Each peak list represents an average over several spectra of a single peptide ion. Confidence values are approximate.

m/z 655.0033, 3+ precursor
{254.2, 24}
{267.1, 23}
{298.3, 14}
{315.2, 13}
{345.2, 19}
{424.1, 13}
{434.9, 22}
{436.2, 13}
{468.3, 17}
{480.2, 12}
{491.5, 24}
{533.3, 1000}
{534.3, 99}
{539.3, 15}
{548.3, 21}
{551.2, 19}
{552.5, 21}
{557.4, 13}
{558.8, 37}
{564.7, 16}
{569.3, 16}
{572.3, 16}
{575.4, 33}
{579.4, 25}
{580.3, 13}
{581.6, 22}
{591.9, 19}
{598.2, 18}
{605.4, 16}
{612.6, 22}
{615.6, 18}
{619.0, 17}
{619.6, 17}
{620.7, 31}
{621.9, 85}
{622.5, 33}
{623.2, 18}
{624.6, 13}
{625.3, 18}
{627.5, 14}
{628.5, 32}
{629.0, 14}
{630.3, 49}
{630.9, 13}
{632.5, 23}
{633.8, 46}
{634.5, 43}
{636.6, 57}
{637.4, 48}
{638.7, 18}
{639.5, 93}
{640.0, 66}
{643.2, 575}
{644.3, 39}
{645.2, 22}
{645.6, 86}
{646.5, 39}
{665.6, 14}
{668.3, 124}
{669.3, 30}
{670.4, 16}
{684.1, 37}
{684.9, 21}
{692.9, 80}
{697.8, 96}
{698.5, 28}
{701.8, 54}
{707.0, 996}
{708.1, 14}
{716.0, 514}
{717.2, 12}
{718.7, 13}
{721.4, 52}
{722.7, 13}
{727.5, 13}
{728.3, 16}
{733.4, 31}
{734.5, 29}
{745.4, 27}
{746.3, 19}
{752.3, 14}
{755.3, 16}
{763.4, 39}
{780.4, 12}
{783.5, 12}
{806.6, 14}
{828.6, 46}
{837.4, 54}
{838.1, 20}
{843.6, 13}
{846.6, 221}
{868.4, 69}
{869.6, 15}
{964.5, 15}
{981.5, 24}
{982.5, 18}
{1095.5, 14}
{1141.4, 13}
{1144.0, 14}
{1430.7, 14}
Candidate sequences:
* ATVPEAVSNIIM[Oxidation]STPFNR (confident)
Calculated mass: 1961.9881 Da
Intensity explained: 57%
Species: Schizosaccharomyces pombe
Order taken from the database: A1-V3, P4-E5, S8-I10, S13-T14, P15-R18
Ion assignments: 533.3: y4; 721.4: y6; 868.4: y7; 434.9: y7++; 981.5: y8; 697.8: y12++; 733.4: y13++; 846.6: y15++; 668.3: b7; 621.9: b12++; 716.0: b14++; 639.5: y11-H2O++; 254.2: b3-H2O; 707.0: b14-H2O++; 534.3: y4 13C; 669.3: b7 13C

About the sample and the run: Sample species: Schizosaccharomyces pombe. Fragmented by CID. MS2 resolution: low (0.5 m/z tolerance).